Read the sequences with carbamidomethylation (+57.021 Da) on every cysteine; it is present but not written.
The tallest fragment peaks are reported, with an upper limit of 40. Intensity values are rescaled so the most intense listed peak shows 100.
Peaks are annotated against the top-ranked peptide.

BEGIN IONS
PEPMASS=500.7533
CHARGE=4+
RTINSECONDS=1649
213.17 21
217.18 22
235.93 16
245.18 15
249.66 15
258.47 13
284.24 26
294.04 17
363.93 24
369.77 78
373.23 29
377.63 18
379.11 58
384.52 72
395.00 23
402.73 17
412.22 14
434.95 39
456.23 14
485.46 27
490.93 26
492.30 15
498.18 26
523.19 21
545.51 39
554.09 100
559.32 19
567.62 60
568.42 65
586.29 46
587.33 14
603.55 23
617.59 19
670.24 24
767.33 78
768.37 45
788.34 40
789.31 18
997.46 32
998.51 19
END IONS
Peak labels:
y2 294.04
y4 523.19
y5 670.24
y6 767.33
b4 498.18
b4^2+ 249.66
b6^2+ 377.63
b7^2+ 434.95
b8 997.46
b9^2+ 567.62
b9^3+ 379.11
b10^2+ 617.59
y6 iso1 768.37
b8 iso1 998.51
Call: RFGHQQNEHVPFQTFK 99%
PTMs: none
Theoretical neutral mass: 1998.9813 Da
Precursor error: +1.4 ppm
Bonds covered: 9 of 15
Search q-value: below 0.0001
Source protein: Threonine--tRNA ligase 2 (thrZ, P18256)
Location: 611-626
Observed mass: 1998.984 Da

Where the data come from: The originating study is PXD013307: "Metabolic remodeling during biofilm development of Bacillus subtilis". Organism of origin: Bacillus subtilis subsp. subtilis NCIB 3610 = ATCC 6051 = DSM 10. The sample: strain: NCIB 3610; material: pellicle biofilm cells; time: 32 h. Proteins were cut into peptides with trypsin. The data were collected using HCD fragmentation. MS2 resolution: low (0.5 m/z tolerance).